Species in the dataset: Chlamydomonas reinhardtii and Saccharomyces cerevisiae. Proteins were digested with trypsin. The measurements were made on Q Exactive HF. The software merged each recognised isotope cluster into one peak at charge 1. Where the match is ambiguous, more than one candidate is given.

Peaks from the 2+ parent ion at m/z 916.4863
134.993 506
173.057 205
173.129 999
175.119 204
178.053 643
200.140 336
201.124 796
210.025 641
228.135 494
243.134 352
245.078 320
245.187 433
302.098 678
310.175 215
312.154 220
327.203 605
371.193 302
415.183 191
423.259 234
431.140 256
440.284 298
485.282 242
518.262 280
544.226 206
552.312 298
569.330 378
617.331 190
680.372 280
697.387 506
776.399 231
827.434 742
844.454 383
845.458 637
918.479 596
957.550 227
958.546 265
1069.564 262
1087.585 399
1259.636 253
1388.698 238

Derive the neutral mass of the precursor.
Multiplying (m/z − 1.00728) by 2 gives a neutral mass of 1830.958 Da.

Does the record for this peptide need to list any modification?
None to report.

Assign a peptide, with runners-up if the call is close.
QVVIEQFLEGDEISLL [confident]

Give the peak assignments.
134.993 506 n/a
173.057 205 n/a
173.129 999 n/a
175.119 204 n/a
178.053 643 n/a
200.140 336 a2
201.124 796 n/a
210.025 641 n/a
228.135 494 b2
243.134 352 n/a
245.078 320 n/a
245.187 433 y2
302.098 678 int(EGD)
310.175 215 b3-NH3
312.154 220 n/a
327.203 605 b3
371.193 302 int(IEQ)
415.183 191 int(LEGD)
423.259 234 b4-NH3
431.140 256 int(EGDE)
440.284 298 b4
485.282 242 n/a
518.262 280 int(IEQF)
544.226 206 n/a
552.312 298 b5-NH3
569.330 378 b5
617.331 190 n/a
680.372 280 b6-NH3
697.387 506 b6
776.399 231 n/a
827.434 742 b7-NH3
844.454 383 b7
845.458 637 n/a
918.479 596 n/a
957.550 227 b8
958.546 265 b8 iso1
1069.564 262 b9-NH3
1087.585 399 n/a
1259.636 253 n/a
1388.698 238 n/a

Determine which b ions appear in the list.
b2, b3, b4, b5, b6, b7 and b8.

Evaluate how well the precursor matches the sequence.
Expected m/z 916.4880; deviation -1.9 ppm.

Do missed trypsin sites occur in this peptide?
The peptide contains none.

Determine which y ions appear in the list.
y2.